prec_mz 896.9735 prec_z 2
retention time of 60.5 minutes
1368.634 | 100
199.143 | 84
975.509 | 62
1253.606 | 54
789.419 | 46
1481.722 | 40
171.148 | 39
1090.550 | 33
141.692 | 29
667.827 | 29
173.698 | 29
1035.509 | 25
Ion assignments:
ion	m/z
y7	789.419
y9 +SV	975.509
y10 +D	1090.550
y11 +Y	1253.606
y12 +D	1368.634
y13 +L	1481.722
b2 +VV	199.143
a2	171.148
Ranked matches: {"VVLLDYDSVQNTAVTR": 0.90}
Calculated monoisotopic mass: 1791.9367 Da
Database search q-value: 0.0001
From protein: Cytidyltransferase-like domain-containing protein (ASPBRDRAFT_127218, A0A1L9UHP8)
Protein positions: 107-122
Protein's organism: Aspergillus brasiliensis

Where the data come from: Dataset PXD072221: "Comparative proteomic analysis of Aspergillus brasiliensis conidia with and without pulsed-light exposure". The sample was sourced from Aspergillus brasiliensis CBS 101740. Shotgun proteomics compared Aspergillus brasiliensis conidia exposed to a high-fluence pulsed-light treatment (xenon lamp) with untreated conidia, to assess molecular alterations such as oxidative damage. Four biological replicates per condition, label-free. Sample conditions: strain: CBS 101740; material: conidia; treatment: untreated control; dose: 0 J/cm2. For digestion, trypsin was used. Data acquired on Q Exactive HF.